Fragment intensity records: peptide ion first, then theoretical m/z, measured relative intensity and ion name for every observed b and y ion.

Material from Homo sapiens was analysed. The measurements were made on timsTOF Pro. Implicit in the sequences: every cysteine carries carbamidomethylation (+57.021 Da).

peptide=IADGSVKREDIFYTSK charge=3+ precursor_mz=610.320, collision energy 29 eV
(335.193,57) "y3"
(336.190,54) "b7++"
(357.177,56) "b4"
(579.793,100) "y9++"
(643.841,56) "y10++"
(693.375,71) "y11++"
(736.891,62) "y12++"
(822.915,52) "y14++"
(858.434,46) "y15++"

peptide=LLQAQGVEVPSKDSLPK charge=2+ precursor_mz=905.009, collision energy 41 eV
(244.166,20) "y2"
(355.234,92) "b3"
(426.271,80) "b4"
(444.282,67) "y4"
(554.330,78) "b5"
(559.309,62) "y5"
(611.351,45) "b6"
(710.420,72) "b7"
(839.462,85) "b8"
(871.488,38) "y8"
(938.531,93) "b9"
(970.557,15) "y9"
(1099.599,48) "y10"
(1198.668,97) "y11"
(1255.689,35) "y12"
(1365.737,60) "b13"
(1383.748,100) "y13"
(1452.769,18) "b14"
(1565.853,92) "b15"

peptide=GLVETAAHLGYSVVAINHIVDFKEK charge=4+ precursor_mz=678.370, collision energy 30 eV
(551.319,100) "y4"
(571.309,62) "b6"
(600.306,30) "b12++"
(621.846,43) "y10++"
(657.364,60) "y11++"
(666.346,19) "y5"
(699.375,36) "b14++"
(779.405,59) "b8"
(848.457,9) "b17++"
(878.498,34) "y7"
(909.991,9) "y16++"
(949.510,62) "b10"
(966.533,33) "y17++"
(1015.557,30) "y8"
(1035.062,53) "y18++"
(1080.576,9) "b21++"
(1112.573,39) "b11"
(1129.600,10) "y9"
(1199.605,19) "b12"
(1242.684,45) "y10"

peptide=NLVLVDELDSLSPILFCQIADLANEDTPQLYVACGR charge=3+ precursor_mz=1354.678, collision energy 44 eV
(327.203,9) "b3"
(392.171,60) "y3"
(440.287,85) "b4"
(463.208,70) "y4"
(532.271,42) "y9++"
(562.277,78) "y5"
(725.340,60) "y6"
(797.370,57) "y14++"
(838.424,25) "y7"
(896.509,55) "b8"
(946.944,96) "y17++"
(1011.536,42) "b9"
(1063.535,31) "y9"
(1098.568,9) "b10"
(1147.531,38) "y20++"
(1211.652,24) "b11"
(1279.610,11) "y11"
(1298.684,37) "b12"
(1382.675,9) "y24++"
(1408.653,25) "y12"
(1426.191,100) "y25++"
(1522.695,34) "y13"
(1526.249,39) "y27++"
(1593.733,20) "y14"

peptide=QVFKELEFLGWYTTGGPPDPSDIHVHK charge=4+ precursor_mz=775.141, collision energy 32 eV
(383.240,75) "y3"
(466.751,37) "y8++"
(511.271,53) "b8++"
(520.299,48) "y4"
(572.791,29) "y10++"
(596.324,52) "b10++"
(621.317,47) "y11++"
(632.340,54) "b5"
(633.383,9) "y5"
(649.828,46) "y12++"
(678.339,80) "y13++"
(728.863,33) "y14++"
(748.410,21) "y6"
(770.895,100) "b12++"
(779.386,71) "y15++"
(835.442,20) "y7"
(860.918,96) "y16++"
(874.467,21) "b7"
(932.495,37) "y8"
(953.958,42) "y17++"
(982.469,65) "y18++"
(1021.535,8) "b8"
(1026.017,21) "b18++"
(1112.545,55) "y20++"
(1144.575,8) "y10"
(1191.641,23) "b10"
(1298.649,31) "y12"
(1377.720,10) "b11"

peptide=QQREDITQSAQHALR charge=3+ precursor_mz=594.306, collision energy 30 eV
(288.203,33) "y2"
(329.151,100) "b5++"
(348.201,35) "y6++"
(359.240,25) "y3"
(385.693,41) "b6++"
(391.717,50) "y7++"
(413.226,50) "b3"
(436.217,52) "b7++"
(496.299,60) "y4"
(500.246,57) "b8++"
(506.270,51) "y9++"
(542.268,35) "b4"
(543.762,81) "b9++"
(562.812,34) "y10++"
(624.358,45) "y5"
(657.295,67) "b5"
(684.847,42) "y12++"
(695.395,39) "y6"
(770.379,38) "b6"
(782.427,58) "y7"
(871.427,42) "b7"
(910.485,40) "y8"
(999.485,21) "b8"
(1011.533,34) "y9"
(1157.555,7) "b10"
(1285.613,7) "b11"

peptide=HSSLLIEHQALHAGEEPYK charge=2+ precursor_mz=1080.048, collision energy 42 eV
(930.432,42) "y8"
(1043.516,100) "y9"
(1045.542,82) "b9"
(1114.553,89) "y10"
(1116.580,98) "b10"
(1229.664,76) "b11"
(1379.670,67) "y12"

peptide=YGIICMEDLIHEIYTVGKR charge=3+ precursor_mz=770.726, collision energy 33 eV
(221.092,27) "b2"
(334.176,100) "b3"
(360.235,69) "y3"
(447.260,55) "b4"
(459.304,16) "y4"
(483.274,15) "y8++"
(551.804,22) "y9++"
(560.352,44) "y5"
(607.291,13) "b5"
(608.346,52) "y10++"
(664.888,35) "y11++"
(673.318,22) "b11++"
(722.401,20) "y12++"
(723.415,14) "y6"
(737.839,44) "b12++"
(738.331,35) "b6"
(786.923,31) "y13++"
(836.499,22) "y7"
(852.443,41) "y14++"
(932.458,47) "y15++"
(965.541,24) "y8"
(975.971,44) "b16++"
(982.401,6) "b8"
(989.000,73) "y16++"
(1074.053,14) "y18++"
(1095.485,6) "b9"
(1102.600,28) "y9"

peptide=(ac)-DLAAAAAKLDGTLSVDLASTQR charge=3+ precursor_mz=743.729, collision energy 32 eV
(484.240,90) "b5"
(520.275,75) "b11++"
(555.277,97) "b6"
(624.333,61) "y12++"
(627.340,73) "b13++"
(790.405,35) "y7"
(834.446,100) "b17++"
(964.005,68) "b20++"
(1039.542,30) "b11"

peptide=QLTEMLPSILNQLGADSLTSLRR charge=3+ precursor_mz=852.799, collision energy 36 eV
(343.198,41) "b3"
(416.754,35) "y7++"
(472.240,17) "b4"
(538.296,6) "y10++"
(603.281,37) "b5"
(658.868,24) "y12++"
(716.365,6) "b6"
(772.431,15) "y14++"
(832.500,14) "y7"
(921.016,100) "y17++"
(977.558,40) "y18++"
(1043.078,43) "y19++"
(1107.599,17) "y20++"
(1158.123,35) "y21++"
(1191.639,37) "b22++"
(1214.665,28) "y22++"

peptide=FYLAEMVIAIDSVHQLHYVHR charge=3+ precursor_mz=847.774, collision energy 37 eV
(311.139,100) "b2"
(312.178,83) "y2"
(424.223,63) "b3"
(545.289,51) "y8++"
(624.303,60) "b5"
(711.369,40) "y5"
(752.394,81) "y12++"
(787.913,28) "y13++"
(844.455,52) "y14++"
(893.989,69) "y15++"
(959.509,60) "y16++"
(967.496,63) "b8"
(1024.031,67) "y17++"
(1059.549,27) "y18++"
(1116.091,47) "y19++"
(1188.638,31) "y9"
(1197.623,87) "y20++"
(1503.781,12) "y12"